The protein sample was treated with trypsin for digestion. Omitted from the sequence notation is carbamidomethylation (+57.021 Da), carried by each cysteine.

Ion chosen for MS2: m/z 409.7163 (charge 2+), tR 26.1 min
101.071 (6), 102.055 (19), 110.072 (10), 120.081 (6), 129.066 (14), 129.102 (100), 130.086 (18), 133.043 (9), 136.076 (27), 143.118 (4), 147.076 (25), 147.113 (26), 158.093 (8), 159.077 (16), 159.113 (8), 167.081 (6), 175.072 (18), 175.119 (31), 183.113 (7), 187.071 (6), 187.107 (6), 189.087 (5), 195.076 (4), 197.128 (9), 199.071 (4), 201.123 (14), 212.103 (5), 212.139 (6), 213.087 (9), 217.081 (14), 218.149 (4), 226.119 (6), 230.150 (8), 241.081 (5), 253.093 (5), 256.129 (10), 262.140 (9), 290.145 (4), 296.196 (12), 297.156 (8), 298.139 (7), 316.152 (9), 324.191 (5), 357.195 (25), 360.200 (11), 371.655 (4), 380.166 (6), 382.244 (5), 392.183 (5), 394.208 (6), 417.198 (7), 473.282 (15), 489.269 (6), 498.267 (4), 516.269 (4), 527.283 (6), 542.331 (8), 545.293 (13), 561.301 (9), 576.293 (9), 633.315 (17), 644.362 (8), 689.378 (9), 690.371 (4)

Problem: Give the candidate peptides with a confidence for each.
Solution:
1. ESLVQS[Formyl]K: probable

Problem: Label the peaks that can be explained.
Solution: {"imm(Q)": 101.071, "a1": 102.055, "y1-H2O": 129.102, "y1-NH3": 130.086, "y1": 147.113, "a2": 189.087, "b2-H2O": 199.071, "b2": 217.081, "y2": 262.140, "y4": 489.269, "y6": 689.378}

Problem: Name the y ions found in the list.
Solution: y1, y2, y4 and y6.

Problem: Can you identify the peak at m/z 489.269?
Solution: m/z 489.269: y4, the last 4 residues (VQSK), charge 1+.

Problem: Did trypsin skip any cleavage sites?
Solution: Zero.